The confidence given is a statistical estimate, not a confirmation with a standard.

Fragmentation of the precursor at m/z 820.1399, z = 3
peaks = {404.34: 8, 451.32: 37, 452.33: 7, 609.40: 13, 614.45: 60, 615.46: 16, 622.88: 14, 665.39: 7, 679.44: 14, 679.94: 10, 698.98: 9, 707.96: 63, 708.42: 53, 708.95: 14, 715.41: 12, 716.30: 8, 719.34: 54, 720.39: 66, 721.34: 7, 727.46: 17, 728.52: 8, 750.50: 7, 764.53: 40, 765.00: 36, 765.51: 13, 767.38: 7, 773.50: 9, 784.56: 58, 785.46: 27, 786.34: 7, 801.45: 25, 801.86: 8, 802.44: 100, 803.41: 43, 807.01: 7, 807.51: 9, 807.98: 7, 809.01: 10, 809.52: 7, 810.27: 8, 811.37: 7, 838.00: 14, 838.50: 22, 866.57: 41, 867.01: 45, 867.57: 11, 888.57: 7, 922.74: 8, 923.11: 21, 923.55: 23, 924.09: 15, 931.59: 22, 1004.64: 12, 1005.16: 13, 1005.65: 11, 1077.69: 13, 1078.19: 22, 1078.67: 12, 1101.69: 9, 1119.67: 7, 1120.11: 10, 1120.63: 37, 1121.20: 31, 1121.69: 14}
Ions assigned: 404.34: b(1)+, 451.32: y(1)+, 452.33: y(1)+ iso1, 614.45: y(2)+, 615.46: y(2)+ iso1, 622.88: b(9)++, 665.39: y(9)++, 679.44: b(10)++, 698.98: b(11)-H2O++, 707.96: b(11)++, 727.46: y(3)+, 728.52: y(3)+ iso1, 764.53: b(12)++, 784.56: y(4)+, 785.46: y(4)+ iso1, 838.00: b(13)++, 866.57: b(14)++, 888.57: b(6)+, 923.11: b(15)++, 931.59: y(5)+, 1004.64: b(16)++, 1101.69: y(7)+
ID: [+304.2054]-VSALNVLQDLGLFGLYK[+304.2054] (99%)
PTMs: an iTRAQ 8-plex tag on the N-terminus and an iTRAQ 8-plex tag on K17
Formula: C101[13C]14H188N26[15N]2O30
Monoisotopic mass: 2457.4457 Da
Share of listed intensity explained: 38%
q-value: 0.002
Protein: Electrogenic aspartate/glutamate antiporter SLC25A12, mitochondrial (Slc25a12, Q8BH59)
Protein's organism: Mus musculus
Order taken from the database: S2-V6, L7-Q8

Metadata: Source organism: Mus musculus. Conditions of this sample: material: brain; treatment: in vivo formaldehyde crosslinking (transcardiac perfusion); extract: anti-PrP immunoprecipitation eluate (HuM-D18 Fab), tryptic peptides. Digestion protease: trypsin. Mass spectrometer: Orbitrap Fusion. Fragmentation method: CID. Fragment m/z values are accurate only to about 0.5.